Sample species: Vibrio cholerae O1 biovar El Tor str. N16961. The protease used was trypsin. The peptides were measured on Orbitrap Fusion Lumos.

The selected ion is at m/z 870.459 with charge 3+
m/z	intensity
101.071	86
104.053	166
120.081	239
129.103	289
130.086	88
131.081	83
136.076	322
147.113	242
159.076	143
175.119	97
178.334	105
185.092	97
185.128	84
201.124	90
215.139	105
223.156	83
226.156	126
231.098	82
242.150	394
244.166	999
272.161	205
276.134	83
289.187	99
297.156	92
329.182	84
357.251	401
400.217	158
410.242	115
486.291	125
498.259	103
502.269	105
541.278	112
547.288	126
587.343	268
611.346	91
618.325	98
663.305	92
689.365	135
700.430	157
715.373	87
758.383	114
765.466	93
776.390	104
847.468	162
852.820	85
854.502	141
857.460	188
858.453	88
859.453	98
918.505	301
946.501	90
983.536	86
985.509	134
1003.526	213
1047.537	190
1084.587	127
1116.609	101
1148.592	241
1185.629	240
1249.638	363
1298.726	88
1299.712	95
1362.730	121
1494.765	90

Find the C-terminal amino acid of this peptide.
Lysine, symbol K.

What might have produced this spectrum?
SALQFAASVAGLMITTEAM[+15.9949]ITELPK
Match confidence: secure, 99%

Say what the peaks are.
y1 = 147.113 | y2 = 244.166 | y3 = 357.251 | y4 = 486.291 | y5 = 587.343 | y6 = 700.430 | y7 = 847.468 | y8 = 918.505 | y9 = 1047.537 | y10 = 1148.592 | y11 = 1249.638 | y12 = 1362.730 | b2 = 159.076 | b3 = 272.161 | b4 = 400.217 | b5 = 547.288 | b6 = 618.325 | b7 = 689.365 | b8 = 776.390 | b10 = 946.501 | b11 = 1003.526 | b12 = 1116.609 | y1-H2O = 129.103 | y1-NH3 = 130.086 | y2-H2O = 226.156 | y8-CH4SO = 854.502 | y10-CH4SO = 1084.587 | y12-CH4SO = 1298.726 | y16-NH3++ = 859.453 | b8-H2O = 758.383 | b9-H2O = 857.460 | b11-H2O = 985.509 | a2 = 131.081 | internal-AL = 185.128 | internal-IT = 215.139 | internal-TE = 231.098 | internal-LQ = 242.150 | internal-QF = 276.134 | internal-AASV = 329.182 | immonium Q = 101.071 | immonium M = 104.053 | immonium F = 120.081

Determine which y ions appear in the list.
y1, y2, y3, y4, y5, y6, y7, y8, y9, y10, y11 and y12.